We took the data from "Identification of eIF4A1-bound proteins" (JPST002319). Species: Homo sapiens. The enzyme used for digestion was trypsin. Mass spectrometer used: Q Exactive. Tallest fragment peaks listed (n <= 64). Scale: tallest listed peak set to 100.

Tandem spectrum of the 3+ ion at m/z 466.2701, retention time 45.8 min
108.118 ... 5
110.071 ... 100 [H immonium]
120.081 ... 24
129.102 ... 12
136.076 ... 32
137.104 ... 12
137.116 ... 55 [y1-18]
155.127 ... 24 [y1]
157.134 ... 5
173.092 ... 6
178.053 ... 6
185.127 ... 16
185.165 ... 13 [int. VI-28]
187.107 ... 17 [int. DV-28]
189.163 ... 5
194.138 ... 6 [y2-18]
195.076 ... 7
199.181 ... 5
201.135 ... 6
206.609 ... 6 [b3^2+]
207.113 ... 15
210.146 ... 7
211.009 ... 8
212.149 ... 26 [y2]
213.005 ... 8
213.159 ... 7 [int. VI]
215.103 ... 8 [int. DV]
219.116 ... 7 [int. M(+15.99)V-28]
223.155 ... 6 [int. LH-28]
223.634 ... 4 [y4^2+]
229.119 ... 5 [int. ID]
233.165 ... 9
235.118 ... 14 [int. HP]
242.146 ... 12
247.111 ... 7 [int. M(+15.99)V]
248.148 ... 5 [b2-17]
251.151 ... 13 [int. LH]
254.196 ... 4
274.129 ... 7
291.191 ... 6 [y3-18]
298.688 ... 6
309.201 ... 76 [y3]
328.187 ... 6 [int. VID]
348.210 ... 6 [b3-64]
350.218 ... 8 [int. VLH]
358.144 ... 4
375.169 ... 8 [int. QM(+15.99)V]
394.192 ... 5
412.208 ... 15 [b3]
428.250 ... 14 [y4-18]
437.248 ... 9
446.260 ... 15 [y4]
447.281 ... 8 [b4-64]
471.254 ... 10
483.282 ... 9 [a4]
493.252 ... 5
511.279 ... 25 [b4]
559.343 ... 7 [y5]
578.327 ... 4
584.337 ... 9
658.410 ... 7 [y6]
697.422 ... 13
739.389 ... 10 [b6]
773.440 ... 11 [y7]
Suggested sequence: K(+8.01)QM(+15.99)VIDVLHPGK(+8.01)
Assignment confidence: firm
Mass error: +0.4 ppm; Share of listed intensity explained: 67%; From protein: Small ribosomal subunit protein eS24 (RPS24, P62847); Observed mass: 1395.788 Da; Residues the ladder does not order: K1-M3